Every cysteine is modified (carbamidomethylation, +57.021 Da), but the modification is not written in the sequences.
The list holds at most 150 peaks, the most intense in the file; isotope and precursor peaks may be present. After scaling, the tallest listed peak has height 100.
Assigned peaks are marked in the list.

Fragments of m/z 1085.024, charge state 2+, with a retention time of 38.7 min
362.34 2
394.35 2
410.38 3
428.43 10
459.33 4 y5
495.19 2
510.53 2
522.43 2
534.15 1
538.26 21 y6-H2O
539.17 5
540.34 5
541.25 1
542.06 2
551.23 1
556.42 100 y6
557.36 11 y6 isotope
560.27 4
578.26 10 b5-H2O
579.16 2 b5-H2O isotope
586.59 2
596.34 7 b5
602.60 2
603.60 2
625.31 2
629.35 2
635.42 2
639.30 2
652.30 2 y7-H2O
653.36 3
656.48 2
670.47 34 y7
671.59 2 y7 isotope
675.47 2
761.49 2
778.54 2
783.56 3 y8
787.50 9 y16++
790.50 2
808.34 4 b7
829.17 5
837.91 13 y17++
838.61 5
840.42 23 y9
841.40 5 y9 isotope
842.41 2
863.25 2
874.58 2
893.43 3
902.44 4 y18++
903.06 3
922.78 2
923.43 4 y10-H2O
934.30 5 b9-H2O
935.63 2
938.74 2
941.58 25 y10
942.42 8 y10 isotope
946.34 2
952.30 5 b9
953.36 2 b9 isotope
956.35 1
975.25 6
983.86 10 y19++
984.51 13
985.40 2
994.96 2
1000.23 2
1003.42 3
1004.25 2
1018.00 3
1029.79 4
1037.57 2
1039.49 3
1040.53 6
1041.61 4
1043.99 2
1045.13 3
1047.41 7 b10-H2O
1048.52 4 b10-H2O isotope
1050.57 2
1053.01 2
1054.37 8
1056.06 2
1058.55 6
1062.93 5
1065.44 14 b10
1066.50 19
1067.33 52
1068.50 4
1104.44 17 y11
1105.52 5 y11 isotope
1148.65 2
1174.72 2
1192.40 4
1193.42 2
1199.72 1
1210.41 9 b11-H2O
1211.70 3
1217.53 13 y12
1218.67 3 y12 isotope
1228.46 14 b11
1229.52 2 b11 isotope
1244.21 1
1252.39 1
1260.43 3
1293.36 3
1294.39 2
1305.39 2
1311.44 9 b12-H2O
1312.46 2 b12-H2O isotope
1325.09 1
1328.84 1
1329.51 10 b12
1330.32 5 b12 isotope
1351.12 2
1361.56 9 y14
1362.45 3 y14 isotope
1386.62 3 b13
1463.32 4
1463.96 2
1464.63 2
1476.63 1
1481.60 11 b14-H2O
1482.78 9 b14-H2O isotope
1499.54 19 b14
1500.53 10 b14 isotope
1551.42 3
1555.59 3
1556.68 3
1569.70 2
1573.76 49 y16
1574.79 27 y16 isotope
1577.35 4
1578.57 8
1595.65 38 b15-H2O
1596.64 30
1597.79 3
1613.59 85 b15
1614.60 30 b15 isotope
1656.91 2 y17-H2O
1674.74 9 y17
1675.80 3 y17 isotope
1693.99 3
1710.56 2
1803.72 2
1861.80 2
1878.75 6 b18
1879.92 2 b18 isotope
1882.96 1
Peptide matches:
- TTYETPDGSLYTGLNPPAGSK 99%
Mods: none | Monoisotopic mass: 2168.0273 Da | Source protein: Oxygen-dependent choline dehydrogenase like protein (HYQ45_011973, A0A8I2ZGU3) | Protein positions: 99-119

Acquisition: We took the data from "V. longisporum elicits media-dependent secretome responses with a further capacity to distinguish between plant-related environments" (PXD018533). Sample species: Verticillium longisporum. Sample conditions: strain: Vl43; material: culture supernatant (exoproteome); medium: simulated xylem medium; time: 4 days in test medium after 4 days pre-culture. Proteolytic enzyme: trypsin. Precursors were fragmented using CID; instrument: LTQ Orbitrap Velos. Fragment masses are of low resolution, good to about 0.5 m/z.